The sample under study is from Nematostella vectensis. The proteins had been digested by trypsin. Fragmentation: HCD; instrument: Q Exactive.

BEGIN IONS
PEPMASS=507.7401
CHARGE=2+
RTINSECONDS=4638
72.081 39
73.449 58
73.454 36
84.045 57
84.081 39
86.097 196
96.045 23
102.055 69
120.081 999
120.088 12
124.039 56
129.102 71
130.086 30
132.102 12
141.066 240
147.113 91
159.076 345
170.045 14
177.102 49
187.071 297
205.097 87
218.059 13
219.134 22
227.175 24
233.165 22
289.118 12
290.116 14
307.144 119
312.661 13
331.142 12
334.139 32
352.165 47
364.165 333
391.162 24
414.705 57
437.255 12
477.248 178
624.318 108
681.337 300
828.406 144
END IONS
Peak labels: 84.045 immonium E-H2O | 84.081 immonium K-NH3 | 86.097 immonium L/I | 102.055 immonium E | 120.081 immonium F | 129.102 y1-H2O | 130.086 y1-NH3 | 147.113 y1 | 159.076 a2 | 177.102 internal FG-CO | 187.071 b2 | 205.097 internal FG | 218.059 internal GC(cam) | 290.116 y2-NH3 | 307.144 y2 | 312.661 y5++ | 331.142 internal IGC(cam) | 334.139 b3 | 352.165 internal FGF | 364.165 y3 | 391.162 b4 | 414.705 y7++ | 477.248 y4 | 624.318 y5 | 681.337 y6 | 828.406 y7
Call: GEFGFIGC(cam)K [0.99]
Modifications: carbamidomethylation on C8
Theoretical neutral mass: 1013.4641 Da
Precursor mass error: +1.6 ppm
Bond coverage: 7 of 8
Species: Nematostella vectensis
Precursor neutral mass: 1013.466 Da